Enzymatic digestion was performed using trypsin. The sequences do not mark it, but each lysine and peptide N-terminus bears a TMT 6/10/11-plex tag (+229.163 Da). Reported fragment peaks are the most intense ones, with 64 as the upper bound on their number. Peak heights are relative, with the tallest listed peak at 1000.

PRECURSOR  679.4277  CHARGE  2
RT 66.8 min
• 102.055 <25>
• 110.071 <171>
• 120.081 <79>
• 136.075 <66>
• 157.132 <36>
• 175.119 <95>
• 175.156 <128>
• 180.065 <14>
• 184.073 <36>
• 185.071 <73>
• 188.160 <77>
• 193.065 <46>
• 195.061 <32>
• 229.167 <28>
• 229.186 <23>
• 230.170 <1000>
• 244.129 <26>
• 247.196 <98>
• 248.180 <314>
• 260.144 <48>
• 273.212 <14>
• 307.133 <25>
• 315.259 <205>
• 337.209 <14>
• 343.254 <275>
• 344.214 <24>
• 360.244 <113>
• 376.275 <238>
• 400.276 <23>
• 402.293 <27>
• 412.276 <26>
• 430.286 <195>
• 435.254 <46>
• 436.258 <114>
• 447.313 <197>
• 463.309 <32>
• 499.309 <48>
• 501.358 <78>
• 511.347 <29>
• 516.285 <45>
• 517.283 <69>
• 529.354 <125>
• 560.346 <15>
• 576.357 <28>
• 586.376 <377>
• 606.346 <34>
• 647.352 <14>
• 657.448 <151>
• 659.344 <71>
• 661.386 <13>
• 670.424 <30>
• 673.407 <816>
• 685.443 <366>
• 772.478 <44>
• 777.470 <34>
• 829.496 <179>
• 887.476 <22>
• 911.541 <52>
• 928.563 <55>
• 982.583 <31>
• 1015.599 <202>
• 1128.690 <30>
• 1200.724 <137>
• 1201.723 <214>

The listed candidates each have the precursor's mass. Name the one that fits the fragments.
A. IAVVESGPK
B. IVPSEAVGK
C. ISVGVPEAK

C fits best.

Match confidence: 0.99
Interpreted peaks:
  102.055 imm E
  230.170 cleaved tag
  244.129 internal-SVG
  315.259 a1
  337.209 y4++
  343.254 b1
  376.275 y1
  402.293 a2
  412.276 b2-H2O
  430.286 b2
  447.313 y2
  501.358 a3
  511.347 b3-H2O
  529.354 b3
  576.357 y3
  586.376 b4
  657.448 a5
  670.424 precursor-H2O++
  673.407 y4
  685.443 b5
  772.478 y5
  829.496 y6
  911.541 b7
  928.563 y7
  982.583 b8
  1015.599 y8